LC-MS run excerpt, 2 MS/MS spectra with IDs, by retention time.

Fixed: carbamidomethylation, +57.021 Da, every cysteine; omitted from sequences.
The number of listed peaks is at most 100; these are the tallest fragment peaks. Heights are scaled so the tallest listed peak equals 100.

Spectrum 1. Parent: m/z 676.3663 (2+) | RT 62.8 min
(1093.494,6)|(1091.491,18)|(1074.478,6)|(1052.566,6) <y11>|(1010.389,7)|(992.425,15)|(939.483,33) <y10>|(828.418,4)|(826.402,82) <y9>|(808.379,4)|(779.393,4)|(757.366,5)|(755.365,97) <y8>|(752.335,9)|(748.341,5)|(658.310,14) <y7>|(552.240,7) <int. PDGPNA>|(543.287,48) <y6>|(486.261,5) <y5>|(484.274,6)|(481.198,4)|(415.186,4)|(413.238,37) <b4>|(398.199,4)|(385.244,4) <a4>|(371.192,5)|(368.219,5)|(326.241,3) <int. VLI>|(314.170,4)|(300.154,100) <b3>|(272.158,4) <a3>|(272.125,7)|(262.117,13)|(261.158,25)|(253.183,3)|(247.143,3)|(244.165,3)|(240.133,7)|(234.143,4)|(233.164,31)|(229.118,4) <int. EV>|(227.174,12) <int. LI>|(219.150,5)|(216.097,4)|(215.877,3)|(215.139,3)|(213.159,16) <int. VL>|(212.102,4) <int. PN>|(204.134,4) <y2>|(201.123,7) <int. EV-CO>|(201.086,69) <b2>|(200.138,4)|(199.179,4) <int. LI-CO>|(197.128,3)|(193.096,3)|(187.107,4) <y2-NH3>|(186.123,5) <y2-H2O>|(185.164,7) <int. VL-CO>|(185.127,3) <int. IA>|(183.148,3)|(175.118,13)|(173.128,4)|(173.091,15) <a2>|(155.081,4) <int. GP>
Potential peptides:
- AEVLIAPDGPNAGK | 0.99

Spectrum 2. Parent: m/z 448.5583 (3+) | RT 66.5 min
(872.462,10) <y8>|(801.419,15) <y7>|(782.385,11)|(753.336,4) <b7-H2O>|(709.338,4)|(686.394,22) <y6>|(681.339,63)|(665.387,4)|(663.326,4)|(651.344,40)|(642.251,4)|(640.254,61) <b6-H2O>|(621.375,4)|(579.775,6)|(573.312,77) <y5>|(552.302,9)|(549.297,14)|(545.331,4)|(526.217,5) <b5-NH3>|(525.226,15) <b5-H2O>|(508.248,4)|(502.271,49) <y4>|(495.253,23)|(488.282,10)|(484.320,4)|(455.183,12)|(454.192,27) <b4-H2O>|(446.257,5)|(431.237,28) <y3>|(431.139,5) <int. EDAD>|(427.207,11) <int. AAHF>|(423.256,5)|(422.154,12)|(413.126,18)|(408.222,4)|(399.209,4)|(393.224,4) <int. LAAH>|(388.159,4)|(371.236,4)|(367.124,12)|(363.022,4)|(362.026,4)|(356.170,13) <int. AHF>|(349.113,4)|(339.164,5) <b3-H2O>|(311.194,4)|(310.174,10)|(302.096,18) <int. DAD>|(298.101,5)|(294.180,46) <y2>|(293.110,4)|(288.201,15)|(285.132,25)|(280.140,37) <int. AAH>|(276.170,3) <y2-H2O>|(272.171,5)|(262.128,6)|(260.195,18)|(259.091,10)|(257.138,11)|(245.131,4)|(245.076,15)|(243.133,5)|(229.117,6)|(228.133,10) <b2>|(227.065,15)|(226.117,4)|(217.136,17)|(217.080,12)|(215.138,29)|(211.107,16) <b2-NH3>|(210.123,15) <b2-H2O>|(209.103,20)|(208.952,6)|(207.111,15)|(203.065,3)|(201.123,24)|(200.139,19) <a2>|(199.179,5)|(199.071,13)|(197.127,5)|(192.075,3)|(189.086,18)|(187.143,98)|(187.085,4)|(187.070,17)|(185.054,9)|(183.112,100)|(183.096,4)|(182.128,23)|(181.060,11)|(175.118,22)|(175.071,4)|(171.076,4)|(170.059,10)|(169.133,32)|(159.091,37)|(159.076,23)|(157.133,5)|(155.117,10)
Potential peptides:
- QVEDADLAAHFK | 0.99

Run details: The digest was prepared with trypsin. These spectra were measured on Q Exactive.